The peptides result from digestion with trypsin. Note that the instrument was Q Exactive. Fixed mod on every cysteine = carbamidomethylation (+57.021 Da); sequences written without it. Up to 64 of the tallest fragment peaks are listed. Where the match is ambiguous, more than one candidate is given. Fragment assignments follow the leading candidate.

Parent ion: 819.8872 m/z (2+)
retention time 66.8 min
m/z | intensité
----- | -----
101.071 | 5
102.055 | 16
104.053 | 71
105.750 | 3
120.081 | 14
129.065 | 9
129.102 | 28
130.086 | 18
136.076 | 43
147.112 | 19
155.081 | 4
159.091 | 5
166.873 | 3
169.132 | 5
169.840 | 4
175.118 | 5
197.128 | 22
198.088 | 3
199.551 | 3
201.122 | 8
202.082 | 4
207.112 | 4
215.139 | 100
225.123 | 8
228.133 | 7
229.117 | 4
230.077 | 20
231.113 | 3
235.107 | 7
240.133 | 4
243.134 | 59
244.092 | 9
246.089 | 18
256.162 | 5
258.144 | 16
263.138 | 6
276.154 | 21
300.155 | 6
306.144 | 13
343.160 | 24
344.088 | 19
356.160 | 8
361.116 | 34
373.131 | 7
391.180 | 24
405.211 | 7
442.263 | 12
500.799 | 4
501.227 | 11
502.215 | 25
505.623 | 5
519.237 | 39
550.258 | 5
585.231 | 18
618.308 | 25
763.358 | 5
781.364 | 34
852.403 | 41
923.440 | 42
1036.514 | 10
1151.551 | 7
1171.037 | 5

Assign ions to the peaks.
147.112 is y1 +K, 276.154 is y2 +E, 391.180 is y3 +D, 519.237 is y4 +Q, 618.308 is y5 +V, 781.364 is y6 +Y, 852.403 is y7 +A, 923.440 is y8 +A, 1151.551 is y10 +DI, 243.134 is b2 +EL, 129.102 is y1-H2O, 130.086 is y1-NH3, 258.144 is y2-H2O, 501.227 is y4-H2O, 502.215 is y4-NH3, 763.358 is y6-H2O, 225.123 is b2-H2O, 356.160 is b3-H2O, 585.231 is b5-H2O, 102.055 is a1, 215.139 is a2, 201.122 is DI-CO internal, 202.082 is ND-CO internal, 207.112 is AY-CO internal, 228.133 is VQ internal, 229.117 is DI internal, 230.077 is ND internal, 235.107 is AY internal, 244.092 is QD internal, 246.089 is MN internal, 256.162 is IAA internal, 263.138 is YV internal, 300.155 is DIA internal, 306.144 is AAY internal, 343.160 is NDI internal, 361.116 is MND internal, 373.131 is QDE internal, 405.211 is AAYV internal, 101.071 is immonium Q, 104.053 is immonium M, 136.076 is immonium Y

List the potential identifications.
ELMNDIAAYVQDEK
Confidence in the match: 99%